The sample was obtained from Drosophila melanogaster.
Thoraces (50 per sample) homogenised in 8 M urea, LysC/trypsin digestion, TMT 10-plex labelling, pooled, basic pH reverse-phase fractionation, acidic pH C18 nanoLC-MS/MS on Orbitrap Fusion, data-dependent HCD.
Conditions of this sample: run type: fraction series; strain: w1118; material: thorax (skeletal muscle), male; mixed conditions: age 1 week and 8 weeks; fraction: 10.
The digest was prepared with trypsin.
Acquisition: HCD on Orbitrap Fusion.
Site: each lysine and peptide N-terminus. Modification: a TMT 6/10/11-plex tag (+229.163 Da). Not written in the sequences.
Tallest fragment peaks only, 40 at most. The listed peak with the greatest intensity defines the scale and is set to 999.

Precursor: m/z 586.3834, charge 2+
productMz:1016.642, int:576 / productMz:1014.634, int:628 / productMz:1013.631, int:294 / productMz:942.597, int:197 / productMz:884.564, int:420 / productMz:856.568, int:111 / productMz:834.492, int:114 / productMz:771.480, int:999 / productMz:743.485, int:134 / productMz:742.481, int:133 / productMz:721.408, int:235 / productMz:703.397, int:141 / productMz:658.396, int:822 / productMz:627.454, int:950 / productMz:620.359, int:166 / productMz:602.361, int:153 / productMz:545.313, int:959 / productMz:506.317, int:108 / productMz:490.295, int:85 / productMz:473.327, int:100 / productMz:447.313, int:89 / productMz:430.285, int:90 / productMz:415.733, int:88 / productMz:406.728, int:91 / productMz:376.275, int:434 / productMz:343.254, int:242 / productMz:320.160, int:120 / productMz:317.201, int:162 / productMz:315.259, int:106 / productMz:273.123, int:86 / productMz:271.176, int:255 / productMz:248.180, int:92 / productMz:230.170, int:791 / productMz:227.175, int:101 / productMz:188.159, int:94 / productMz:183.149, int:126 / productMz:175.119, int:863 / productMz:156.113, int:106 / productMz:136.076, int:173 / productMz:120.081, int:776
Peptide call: SLDLLILR
Probability correct: 99%
Other possibilities: none
Mods: only the fixed ones
Formula: C51[13C]4H99N12[15N]O14
Share of listed intensity explained: 56%
Bonds covered: 7 of 7
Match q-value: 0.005
Protein: THO complex subunit 2 (tho2, E2QCS8)
Species: Drosophila melanogaster
Residues whose order the peaks leave open: none
Peak identities:
productMz:1016.642, int:576, annotation:unassigned / productMz:1014.634, int:628, annotation:unassigned / productMz:1013.631, int:294, annotation:unassigned / productMz:942.597, int:197, annotation:unassigned / productMz:884.564, int:420, annotation:b6 / productMz:856.568, int:111, annotation:a6 / productMz:834.492, int:114, annotation:unassigned / productMz:771.480, int:999, annotation:b5 / productMz:743.485, int:134, annotation:a5 / productMz:742.481, int:133, annotation:y6 / productMz:721.408, int:235, annotation:unassigned / productMz:703.397, int:141, annotation:unassigned / productMz:658.396, int:822, annotation:b4 / productMz:627.454, int:950, annotation:y5 / productMz:620.359, int:166, annotation:unassigned / productMz:602.361, int:153, annotation:unassigned / productMz:545.313, int:959, annotation:b3 / productMz:506.317, int:108, annotation:unassigned / productMz:490.295, int:85, annotation:unassigned / productMz:473.327, int:100, annotation:unassigned / productMz:447.313, int:89, annotation:unassigned / productMz:430.285, int:90, annotation:b2 / productMz:415.733, int:88, annotation:unassigned / productMz:406.728, int:91, annotation:unassigned / productMz:376.275, int:434, annotation:unassigned / productMz:343.254, int:242, annotation:unassigned / productMz:320.160, int:120, annotation:unassigned / productMz:317.201, int:162, annotation:b1 / productMz:315.259, int:106, annotation:unassigned / productMz:273.123, int:86, annotation:unassigned / productMz:271.176, int:255, annotation:y2-NH3 / productMz:248.180, int:92, annotation:unassigned / productMz:230.170, int:791, annotation:intact tag / productMz:227.175, int:101, annotation:internal-LL / productMz:188.159, int:94, annotation:unassigned / productMz:183.149, int:126, annotation:unassigned / productMz:175.119, int:863, annotation:y1 / productMz:156.113, int:106, annotation:unassigned / productMz:136.076, int:173, annotation:unassigned / productMz:120.081, int:776, annotation:unassigned